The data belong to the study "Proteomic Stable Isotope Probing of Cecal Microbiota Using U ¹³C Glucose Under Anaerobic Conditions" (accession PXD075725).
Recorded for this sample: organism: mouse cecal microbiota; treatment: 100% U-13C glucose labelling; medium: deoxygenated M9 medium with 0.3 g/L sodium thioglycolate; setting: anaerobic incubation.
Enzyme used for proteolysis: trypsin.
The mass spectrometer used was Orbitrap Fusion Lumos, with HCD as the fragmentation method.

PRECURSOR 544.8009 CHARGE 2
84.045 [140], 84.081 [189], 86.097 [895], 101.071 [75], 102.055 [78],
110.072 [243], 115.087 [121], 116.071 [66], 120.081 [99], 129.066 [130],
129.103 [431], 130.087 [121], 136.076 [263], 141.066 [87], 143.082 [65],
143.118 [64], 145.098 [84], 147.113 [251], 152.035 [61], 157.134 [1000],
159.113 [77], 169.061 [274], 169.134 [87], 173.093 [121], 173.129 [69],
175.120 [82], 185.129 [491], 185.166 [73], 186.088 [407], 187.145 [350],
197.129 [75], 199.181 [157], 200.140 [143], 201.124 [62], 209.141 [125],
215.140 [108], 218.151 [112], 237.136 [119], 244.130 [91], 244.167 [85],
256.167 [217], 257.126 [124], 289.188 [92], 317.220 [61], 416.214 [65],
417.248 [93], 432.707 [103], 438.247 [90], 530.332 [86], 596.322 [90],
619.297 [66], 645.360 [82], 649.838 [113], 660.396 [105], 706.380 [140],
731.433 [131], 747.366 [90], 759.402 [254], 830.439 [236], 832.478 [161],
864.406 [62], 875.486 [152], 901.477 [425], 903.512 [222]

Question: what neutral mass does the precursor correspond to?
1087.587 Da; that is (m/z − 1.00728) times 2.

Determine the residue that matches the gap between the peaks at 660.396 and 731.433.
Subtraction gives 71.037, which matches the residue mass of alanine (A) (71.037).

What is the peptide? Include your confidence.
GQATATLEVAK - 0.99

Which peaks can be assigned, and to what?
147.113 is y1, 218.151 is y2, 317.220 is y3, 660.396 is y6, 731.433 is y7, 832.478 is y8, 903.512 is y9, 186.088 is b2, 257.126 is b3, 129.103 is y1-H2O, 130.087 is y1-NH3, 200.140 is y2-H2O, 201.124 is y2-NH3, 169.061 is b2-NH3, 244.130 is int(ATA), 84.045 is immonium E-H2O, 84.081 is immonium K-NH3, 86.097 is immonium L/I, 101.071 is immonium Q, 102.055 is immonium E